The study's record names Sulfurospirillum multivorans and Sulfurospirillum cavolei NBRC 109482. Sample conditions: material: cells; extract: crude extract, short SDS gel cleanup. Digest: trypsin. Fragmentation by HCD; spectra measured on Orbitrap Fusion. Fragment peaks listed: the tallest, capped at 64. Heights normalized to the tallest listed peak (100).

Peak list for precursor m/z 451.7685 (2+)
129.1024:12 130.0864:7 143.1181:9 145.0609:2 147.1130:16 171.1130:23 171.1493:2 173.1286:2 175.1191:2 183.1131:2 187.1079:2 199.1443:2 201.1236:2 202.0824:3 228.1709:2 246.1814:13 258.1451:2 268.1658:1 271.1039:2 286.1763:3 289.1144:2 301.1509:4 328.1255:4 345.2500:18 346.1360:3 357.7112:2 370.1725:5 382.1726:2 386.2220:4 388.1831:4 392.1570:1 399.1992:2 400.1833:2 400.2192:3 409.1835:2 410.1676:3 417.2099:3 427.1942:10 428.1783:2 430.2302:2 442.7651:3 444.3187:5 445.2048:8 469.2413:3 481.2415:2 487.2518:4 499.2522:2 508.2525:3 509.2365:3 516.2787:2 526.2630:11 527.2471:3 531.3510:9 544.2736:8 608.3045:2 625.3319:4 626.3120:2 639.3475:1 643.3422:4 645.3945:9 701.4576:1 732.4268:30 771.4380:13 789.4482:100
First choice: IGSNSVVVK
How sure: secure, 99%
Other candidates: -
PTMs: none
Monoisotopic mass: 901.5233 Da
Precursor error: -0.9 ppm
Bonds covered: 8 of 8
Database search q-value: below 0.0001
Species: Sulfurospirillum multivorans
Neutral mass: 901.522 Da
Peak annotations: {"789.4482": "y8", "732.4268": "y7", "171.1130": "b2", "345.2500": "y3", "147.1130": "y1", "246.1814": "y2", "771.4380": "y8-H2O", "129.1024": "y1-H2O", "531.3510": "y5", "143.1181": "a2", "645.3945": "y6", "130.0864": "y1-NH3", "444.3187": "y4", "386.2220": "y8-H2O++", "388.1831": "internal SNSV", "301.1509": "internal NSV", "346.1360": "internal GSNS", "442.7651": "precursor-H2O++", "286.1763": "internal SVV", "202.0824": "internal SN", "400.2192": "internal NSVV", "258.1451": "b3", "357.7112": "y7-H2O++", "289.1144": "internal SNS", "171.1493": "internal VV-CO", "271.1039": "internal SNS-H2O", "199.1443": "internal VV", "145.0609": "internal GS", "187.1079": "internal SV", "228.1709": "y2-H2O", "268.1658": "internal SVV-H2O", "639.3475": "b7-H2O"}